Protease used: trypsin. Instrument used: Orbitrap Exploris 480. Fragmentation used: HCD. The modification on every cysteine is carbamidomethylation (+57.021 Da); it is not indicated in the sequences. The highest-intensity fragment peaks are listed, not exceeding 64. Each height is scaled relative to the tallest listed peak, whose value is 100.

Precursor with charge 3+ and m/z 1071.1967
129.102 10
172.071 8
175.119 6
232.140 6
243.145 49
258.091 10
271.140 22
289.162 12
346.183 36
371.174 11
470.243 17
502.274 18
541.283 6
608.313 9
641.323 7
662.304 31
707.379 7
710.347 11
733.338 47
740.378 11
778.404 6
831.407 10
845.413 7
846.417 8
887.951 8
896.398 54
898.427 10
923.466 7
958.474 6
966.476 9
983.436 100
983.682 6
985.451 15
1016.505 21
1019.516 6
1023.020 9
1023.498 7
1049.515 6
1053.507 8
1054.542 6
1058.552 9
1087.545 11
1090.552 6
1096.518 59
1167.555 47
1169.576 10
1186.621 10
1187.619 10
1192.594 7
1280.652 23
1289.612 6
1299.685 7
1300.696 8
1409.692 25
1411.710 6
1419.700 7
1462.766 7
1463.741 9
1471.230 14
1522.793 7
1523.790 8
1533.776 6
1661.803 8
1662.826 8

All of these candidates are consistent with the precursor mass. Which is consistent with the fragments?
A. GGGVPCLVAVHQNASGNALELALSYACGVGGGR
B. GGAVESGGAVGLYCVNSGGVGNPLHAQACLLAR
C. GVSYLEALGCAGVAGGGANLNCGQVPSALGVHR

A

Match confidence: very high
Annotation:
b3	172.07
y1	175.12
y2	232.14
a4	243.15
int. PC	258.09
b4	271.14
y3	289.16
y4	346.18
int. PCL	371.17
int. VPCL	470.24
y6	502.27
int. PCLVA	541.28
y7	662.30
y8	733.34
b8	740.38
b18^2	845.41
y9	896.40
b20^2	966.48
y10	983.44
b21^2	1023.02
b22-H2O^2	1049.52
b22^2	1058.55
y11	1096.52
y12	1167.56
y24-NH3^2	1192.59
y13	1280.65
y14	1409.69
y29^2	1471.23
y15	1522.79
y15 iso1	1523.79